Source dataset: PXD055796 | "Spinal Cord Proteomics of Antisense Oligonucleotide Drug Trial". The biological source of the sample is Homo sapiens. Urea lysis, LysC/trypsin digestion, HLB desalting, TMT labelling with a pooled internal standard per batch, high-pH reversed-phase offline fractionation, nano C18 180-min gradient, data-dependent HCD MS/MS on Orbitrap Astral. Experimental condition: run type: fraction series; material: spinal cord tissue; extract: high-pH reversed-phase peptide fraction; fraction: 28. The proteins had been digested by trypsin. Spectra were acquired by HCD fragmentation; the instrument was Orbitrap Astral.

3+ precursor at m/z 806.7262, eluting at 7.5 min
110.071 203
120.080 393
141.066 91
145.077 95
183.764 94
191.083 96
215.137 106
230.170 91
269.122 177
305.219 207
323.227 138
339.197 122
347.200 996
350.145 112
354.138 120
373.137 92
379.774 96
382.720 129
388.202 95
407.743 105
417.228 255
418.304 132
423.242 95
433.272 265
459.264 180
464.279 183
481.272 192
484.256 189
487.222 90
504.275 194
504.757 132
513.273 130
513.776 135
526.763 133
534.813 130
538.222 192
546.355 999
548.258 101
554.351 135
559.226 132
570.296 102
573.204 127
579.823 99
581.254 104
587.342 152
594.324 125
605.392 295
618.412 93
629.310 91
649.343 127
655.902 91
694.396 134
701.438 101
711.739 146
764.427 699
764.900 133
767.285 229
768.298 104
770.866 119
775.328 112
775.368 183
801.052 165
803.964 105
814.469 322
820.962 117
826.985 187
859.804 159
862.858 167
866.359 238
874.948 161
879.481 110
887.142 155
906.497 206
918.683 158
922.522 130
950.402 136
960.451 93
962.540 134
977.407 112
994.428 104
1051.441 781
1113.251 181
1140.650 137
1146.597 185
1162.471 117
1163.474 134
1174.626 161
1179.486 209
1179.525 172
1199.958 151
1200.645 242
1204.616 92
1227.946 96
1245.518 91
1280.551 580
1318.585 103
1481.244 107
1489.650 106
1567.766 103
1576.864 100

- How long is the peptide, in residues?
  Residues: 19.

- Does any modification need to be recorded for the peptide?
  Reportable modification: yes; a TMTpro tag on the N-terminus, oxidation on M4, carbamidomethylation on C14 and carbamidomethylation on C15.

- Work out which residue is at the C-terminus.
  Arginine [R].

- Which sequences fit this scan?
  (+304.21)-GALM(+15.99)ANFLTQGQVC(+57.02)C(+57.02)NGTR
How sure: high
Alternatives: n/a

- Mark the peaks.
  [(120.080, "immonium F"), (433.272, "b2+"), (546.355, "b3+"), (581.254, "y10-H2O++"), (764.427, "b5+"), (767.285, "y6+"), (770.866, "y13++"), (801.052, "precursor-NH3+++"), (814.469, "b6-CH4SO+"), (866.359, "y7+"), (977.407, "y8-NH3+"), (994.428, "y8+"), (1051.441, "y9+"), (1162.471, "y10-NH3+"), (1163.474, "y10-NH3+ M+1"), (1179.486, "y10+"), (1280.551, "y11+")]

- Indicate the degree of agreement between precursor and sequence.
  Expected m/z 806.7264; deviation -0.3 ppm.

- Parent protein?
  4-trimethylaminobutyraldehyde dehydrogenase (ALDH9A1, P49189), residues 275 to 293.